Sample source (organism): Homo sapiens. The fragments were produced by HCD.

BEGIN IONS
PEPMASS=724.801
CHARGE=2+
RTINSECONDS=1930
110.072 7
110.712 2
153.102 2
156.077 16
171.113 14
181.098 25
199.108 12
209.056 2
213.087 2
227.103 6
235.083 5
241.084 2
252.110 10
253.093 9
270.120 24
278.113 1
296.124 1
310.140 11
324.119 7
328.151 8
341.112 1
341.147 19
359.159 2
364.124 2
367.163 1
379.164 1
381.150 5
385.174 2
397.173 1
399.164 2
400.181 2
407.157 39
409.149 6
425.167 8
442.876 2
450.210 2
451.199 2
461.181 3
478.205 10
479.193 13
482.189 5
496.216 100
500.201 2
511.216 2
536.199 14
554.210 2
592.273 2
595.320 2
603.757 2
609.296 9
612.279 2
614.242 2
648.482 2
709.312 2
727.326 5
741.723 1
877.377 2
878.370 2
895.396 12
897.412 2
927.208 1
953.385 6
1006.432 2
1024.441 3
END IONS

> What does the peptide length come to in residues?
13 amino acid residues.

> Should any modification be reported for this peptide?
Yes, it bears cyclisation to pyroglutamate on the N-terminus.

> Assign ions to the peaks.
y1 (156.077), y2 (270.120), y3 (399.164), y4 (496.216), y5 (609.296), y8 (895.396), y9 (1024.441), b3 (324.119), b4 (425.167), b5 (554.210), b9 (953.385), y2-H2O (252.110), y2-NH3 (253.093), y3-H2O (381.150), y4-H2O (478.205), y4-NH3 (479.193), y5-NH3 (592.273), y8-H2O (877.377), y8-NH3 (878.370), y9-H2O (1006.432), b2-H2O (209.056), b4-H2O (407.157), b5-H2O (536.199), a3 (296.124), a4 (397.173), int. PT-CO (171.113), int. PT-H2O (181.098), int. PT (199.108), int. DP (213.087), int. PE (227.103), int. PTE-H2O (310.140), int. PTE (328.151), int. PEN (341.147), int. PTEG (385.174), int. GDNL (400.181), int. PTEGD (500.201), int. PTEGDN (614.242), imm H (110.072)

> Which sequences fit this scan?
(pyro)-QDPTEGDNLPENH
P(correct): 99%
Runners-up: none

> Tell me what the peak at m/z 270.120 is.
Peak m/z 270.120 -> y2: the last 2 residues (NH), charge 1+.